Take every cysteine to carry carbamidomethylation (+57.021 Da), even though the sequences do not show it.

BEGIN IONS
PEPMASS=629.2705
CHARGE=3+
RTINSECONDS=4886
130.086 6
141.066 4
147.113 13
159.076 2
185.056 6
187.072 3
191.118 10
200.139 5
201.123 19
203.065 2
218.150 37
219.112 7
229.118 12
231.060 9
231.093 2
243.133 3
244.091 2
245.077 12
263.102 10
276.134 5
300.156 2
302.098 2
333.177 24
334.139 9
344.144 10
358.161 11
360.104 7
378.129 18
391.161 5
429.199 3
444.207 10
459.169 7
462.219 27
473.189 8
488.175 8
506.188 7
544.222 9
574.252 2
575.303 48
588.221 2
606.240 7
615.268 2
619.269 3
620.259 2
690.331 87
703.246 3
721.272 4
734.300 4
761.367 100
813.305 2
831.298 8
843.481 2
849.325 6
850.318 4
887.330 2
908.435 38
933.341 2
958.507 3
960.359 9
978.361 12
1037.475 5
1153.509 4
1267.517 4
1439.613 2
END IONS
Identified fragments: 147.113 = y1+ +K, 218.150 = y2+ +A, 333.177 = y3+ +D, 462.219 = y4+ +E, 575.303 = y5+ +L, 690.331 = y6+ +D, 761.367 = y7+ +A, 908.435 = y8+ +F, 1037.475 = y9+ +E, 276.134 = b3+ +GAF, 391.161 = b4+ +D, 506.188 = b5+ +D, 619.269 = b6+ +L, 734.300 = b7+ +D, 849.325 = b8+ +D, 978.361 = b9+ +E, 130.086 = y1-NH3+, 200.139 = y2-H2O+, 201.123 = y2-NH3+, 444.207 = y4-H2O+, 488.175 = b5-H2O+, 960.359 = b9-H2O+, 159.076 = int. AD-CO, 187.072 = int. AD, 191.118 = int. AF-CO, 203.065 = int. DD-CO, 219.112 = int. AF, 229.118 = int. DL, 231.060 = int. DD, 243.133 = int. LE, 245.077 = int. DE, 263.102 = int. FD, 300.156 = int. ADL, 334.139 = int. AFD, 344.144 = int. DDL, 358.161 = int. DLE, 360.104 = int. DDE, 378.129 = int. FDD, 429.199 = int. ADLE, 459.169 = int. DDLD, 473.189 = int. LDDE
Peptide: GAFDDLDDEFADLEDAK [very high]
Modifications: none
Calculated mass: 1884.7901 Da
Mass error: -0.2 ppm
Stretches of unproven order: G1-F3

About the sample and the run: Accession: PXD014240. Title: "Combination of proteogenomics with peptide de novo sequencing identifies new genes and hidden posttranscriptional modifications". The sample was obtained from Sordaria macrospora. Cleavage enzyme: trypsin.